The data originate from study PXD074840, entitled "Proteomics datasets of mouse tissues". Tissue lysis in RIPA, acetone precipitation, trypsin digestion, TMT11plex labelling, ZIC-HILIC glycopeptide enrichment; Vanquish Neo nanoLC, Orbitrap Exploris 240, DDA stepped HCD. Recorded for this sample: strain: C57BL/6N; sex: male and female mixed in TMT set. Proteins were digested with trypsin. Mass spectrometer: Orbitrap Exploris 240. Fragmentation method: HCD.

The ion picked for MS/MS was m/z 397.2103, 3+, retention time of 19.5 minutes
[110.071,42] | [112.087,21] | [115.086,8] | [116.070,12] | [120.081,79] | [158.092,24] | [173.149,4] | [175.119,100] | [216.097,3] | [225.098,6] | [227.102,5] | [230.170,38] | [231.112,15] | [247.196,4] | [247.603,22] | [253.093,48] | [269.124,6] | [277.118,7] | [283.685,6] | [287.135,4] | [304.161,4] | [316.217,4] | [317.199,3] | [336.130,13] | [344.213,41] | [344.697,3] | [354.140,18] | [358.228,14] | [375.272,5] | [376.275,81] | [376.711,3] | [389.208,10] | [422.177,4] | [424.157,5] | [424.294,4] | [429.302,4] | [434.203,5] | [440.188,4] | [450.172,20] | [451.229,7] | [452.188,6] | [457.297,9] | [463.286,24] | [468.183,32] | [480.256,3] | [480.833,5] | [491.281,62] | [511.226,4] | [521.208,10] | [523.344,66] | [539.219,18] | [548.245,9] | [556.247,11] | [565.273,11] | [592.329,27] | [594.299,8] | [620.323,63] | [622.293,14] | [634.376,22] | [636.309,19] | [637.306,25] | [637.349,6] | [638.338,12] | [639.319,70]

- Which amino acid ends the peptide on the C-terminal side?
  Lysine (K).

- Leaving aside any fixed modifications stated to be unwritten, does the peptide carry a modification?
  Yes, the peptide carries a TMT 6/10/11-plex tag on K8.

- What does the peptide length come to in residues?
  8 residues long.

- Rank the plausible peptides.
  1) DHTNAQFK[TMT6plex] [0.99]

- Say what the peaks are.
  - imm(H), 110.071
- imm(F), 120.081
- a2, 225.098
- intact tag, 230.170
- b2, 253.093
- internal TNA-H2O, 269.124
- internal TNA, 287.135
- b3-H2O, 336.130
- b3, 354.140
- y1, 376.275
- a4, 440.188
- b4-H2O, 450.172
- b4, 468.183
- a5, 511.226
- b5-H2O, 521.208
- y2, 523.344
- b5, 539.219
- y3-NH3, 634.376

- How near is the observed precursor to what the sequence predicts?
  Theoretical m/z 397.2103; mass error 0.0 ppm.